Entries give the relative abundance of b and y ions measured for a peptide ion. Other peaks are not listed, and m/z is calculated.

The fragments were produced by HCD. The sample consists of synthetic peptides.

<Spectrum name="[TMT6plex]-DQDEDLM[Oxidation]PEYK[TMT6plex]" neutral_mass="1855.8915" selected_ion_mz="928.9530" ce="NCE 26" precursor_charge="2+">
<mass>345.197 376.276 473.256 539.339 588.283 668.382 717.325 765.434 832.352 912.470 945.436 1025.554 1092.472 1140.581 1269.623 1318.567 1384.650 1481.630 1512.709</mass>
<h>29 31 11 39 63 3 17 100 87 13 36 29 49 8 19 15 4 9 5</h>
<ion>"b1" "y1" "b2" "y2" "b3" "y3" "b4" "y4" "b5" "y5" "b6" "y6" "b7" "y7" "y8" "b9" "y9" "b10" "y10"</ion>
</Spectrum>

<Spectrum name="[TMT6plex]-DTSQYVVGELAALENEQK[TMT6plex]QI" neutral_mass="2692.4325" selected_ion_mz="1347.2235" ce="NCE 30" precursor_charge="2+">
<mass>345.197 661.335 824.399 923.467 988.562 1022.536 1117.605 1208.600 1217.647 1230.689 1281.676 1301.726 1321.684 1372.763 1392.721 1463.758 1485.847 1671.911 1770.980</mass>
<h>20 20 60 80 20 100 40 40 60 40 60 40 40 40 40 20 20 40 20</h>
<ion>"b1" "b4" "b5" "b6" "y6" "b7" "y7" "b9" "b18^2" "y8" "b19^2" "y9" "b10" "y10" "b11" "b12" "y11" "y13" "y14"</ion>
</Spectrum>

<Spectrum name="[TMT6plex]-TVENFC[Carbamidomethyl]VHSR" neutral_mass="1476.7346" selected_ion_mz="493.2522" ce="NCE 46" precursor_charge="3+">
<mass>175.119 200.109 249.643 262.151 329.658 331.218 399.210 430.286 498.278 559.329 658.309 673.372 805.377 820.440 919.420</mass>
<h>48 16 1 44 1 100 50 88 34 91 24 55 4 5 1</h>
<ion>"y1" "y3^2" "y4^2" "y2" "y5^2" "b1" "y3" "b2" "y4" "b3" "y5" "b4" "y6" "b5" "y7"</ion>
</Spectrum>

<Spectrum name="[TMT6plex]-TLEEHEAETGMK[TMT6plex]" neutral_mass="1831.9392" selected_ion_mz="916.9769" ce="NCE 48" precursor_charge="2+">
<mass>331.218 376.276 444.302 507.316 564.338 573.345 665.385 702.387 839.446 865.465 968.489 994.508 1039.526</mass>
<h>100 33 48 8 16 81 15 63 24 9 17 5 8</h>
<ion>"b1" "y1" "b2" "y2" "y3" "b3" "y4" "b4" "b5" "y6" "b6" "y7" "b7"</ion>
</Spectrum>

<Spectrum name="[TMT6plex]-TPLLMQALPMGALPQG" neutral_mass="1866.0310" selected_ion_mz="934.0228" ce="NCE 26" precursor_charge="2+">
<mass>204.098 301.151 414.235 770.387 785.479 913.538 984.575 1097.659 1325.752 1453.811 1566.895</mass>
<h>3 100 8 14 2 5 10 57 3 7 29</h>
<ion>"y2" "y3" "y4" "y8" "b5" "b6" "b7" "b8" "b10" "b12" "b13"</ion>
</Spectrum>

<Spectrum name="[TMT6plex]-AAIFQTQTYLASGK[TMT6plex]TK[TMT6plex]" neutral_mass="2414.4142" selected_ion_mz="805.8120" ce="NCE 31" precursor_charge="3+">
<mass>301.207 372.244 376.276 446.305 477.323 485.328 489.821 525.340 581.882 632.397 663.413 713.937 760.456 777.966 828.490 861.503 891.603 892.520 966.054 970.056 978.635 989.562 1020.580 1022.596 1049.672 1058.114 1090.609 1162.756 1253.673 1325.819 1366.757 1426.867</mass>
<h>43 57 29 29 29 100 43 43 29 57 29 29 71 29 43 43 57 43 100 29 100 29 14 43 100 43 29 43 14 29 14 14</h>
<ion>"b1" "b2" "y1" "y4^2" "y2" "b3" "y5^2" "y6^2" "y7^2" "b4" "y8^2" "y9^2" "b5" "y10^2" "y11^2" "b6" "y4" "y12^2" "y13^2" "b14^2" "y5" "b7" "b15^2" "y14^2" "y6" "y15^2" "b8" "y7" "b9" "y8" "b10" "y9"</ion>
</Spectrum>

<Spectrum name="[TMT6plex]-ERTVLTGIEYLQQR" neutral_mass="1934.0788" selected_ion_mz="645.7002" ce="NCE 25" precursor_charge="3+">
<mass>550.337 614.859 696.390 707.383 836.426</mass>
<h>50 100 50 50 50</h>
<ion>"b8^2" "b9^2" "b10^2" "y5" "y6"</ion>
</Spectrum>

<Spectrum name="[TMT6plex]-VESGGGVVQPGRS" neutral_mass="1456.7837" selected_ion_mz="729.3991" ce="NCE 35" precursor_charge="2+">
<mass>262.151 319.172 329.239 416.225 457.246 458.281 544.284 545.313 602.335 643.352 659.356 676.878 716.378 742.421 799.442 815.446 856.464 913.485 914.514 1000.517 1042.573 1129.560 1196.647</mass>
<h>4 3 100 71 1 86 19 25 15 15 8 64 51 4 6 78 11 29 71 54 72 62 4</h>
<ion>"y2" "y3" "b1" "y4" "y10^2" "b2" "y5" "b3" "b4" "y6" "b5" "b12^2" "b6" "y7" "y8" "b7" "y9" "y10" "b8" "y11" "b9" "y12" "b11"</ion>
</Spectrum>

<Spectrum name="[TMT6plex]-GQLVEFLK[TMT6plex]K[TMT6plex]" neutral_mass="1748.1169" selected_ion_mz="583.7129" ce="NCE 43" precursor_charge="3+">
<mass>287.192 367.270 376.276 415.250 423.812 497.347 528.334 561.868 611.402 627.403 667.944 687.431 731.974 733.534 756.445 846.618 903.514 993.686 1016.598 1122.729 1221.797 1334.881</mass>
<h>43 12 88 100 17 42 81 25 27 57 14 17 6 24 63 11 30 17 16 19 9 3</h>
<ion>"b1" "y2^2" "y1" "b2" "y3^2" "y4^2" "b3" "y5^2" "y6^2" "b4" "y7^2" "b8^2" "y8^2" "y2" "b5" "y3" "b6" "y4" "b7" "y5" "y6" "y7"</ion>
</Spectrum>

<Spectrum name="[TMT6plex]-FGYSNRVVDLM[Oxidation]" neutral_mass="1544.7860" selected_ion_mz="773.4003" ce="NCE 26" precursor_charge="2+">
<mass>166.053 279.137 377.239 394.164 434.260 477.753 527.288 576.822 597.323 634.335 684.355 690.877 798.398 949.477 1152.636 1169.562 1267.663 1380.747</mass>
<h>4 2 5 2 1 3 2 5 3 100 2 21 1 2 1 5 2 2</h>
<ion>"y1" "y2" "b1" "y3" "b2" "b6^2" "b7^2" "b8^2" "b3" "b9^2" "b4" "b10^2" "b5" "y8" "b8" "y10" "b9" "b10"</ion>
</Spectrum>